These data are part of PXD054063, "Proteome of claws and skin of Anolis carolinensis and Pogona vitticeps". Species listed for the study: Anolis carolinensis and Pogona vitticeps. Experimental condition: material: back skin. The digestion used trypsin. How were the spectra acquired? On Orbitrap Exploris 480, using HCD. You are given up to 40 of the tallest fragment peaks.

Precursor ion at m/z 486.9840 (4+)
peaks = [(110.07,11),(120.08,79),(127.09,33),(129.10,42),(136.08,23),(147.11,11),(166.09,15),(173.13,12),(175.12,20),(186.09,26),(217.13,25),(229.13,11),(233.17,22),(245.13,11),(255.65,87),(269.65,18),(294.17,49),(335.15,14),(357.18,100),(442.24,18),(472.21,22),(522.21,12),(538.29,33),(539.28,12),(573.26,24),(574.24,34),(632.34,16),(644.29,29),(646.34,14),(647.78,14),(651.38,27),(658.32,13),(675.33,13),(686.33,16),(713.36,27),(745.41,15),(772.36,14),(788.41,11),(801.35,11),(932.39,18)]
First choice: RHPFLFSQC[Carbamidomethyl]QATHC[Carbamidomethyl]R, very strong
PTMs: carbamidomethylation on C9 and carbamidomethylation on C14; Molecular formula: C83H125N29O22S2; Share of listed intensity explained: 45%; Backbone bonds with an ion: 11 of 14; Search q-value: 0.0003; Order taken from the database: R1-H2, P3-F4, S7-Q8
Peak labels:
* 120.08 = imm(F)
* 294.17 = b2
* 574.24 = y9 2+
* 538.29 = b4
* 644.29 = y5
* 651.38 = b5
* 217.13 = int. PF-CO
* 573.26 = y4
* 472.21 = y3
* 175.12 = y1
* 269.65 = b4 2+
* 932.39 = y7
* 647.78 = y10 2+
* 335.15 = y2
* 772.36 = y6
* 522.21 = y8-NH3 2+
* 110.07 = imm(H)
* 245.13 = int. PF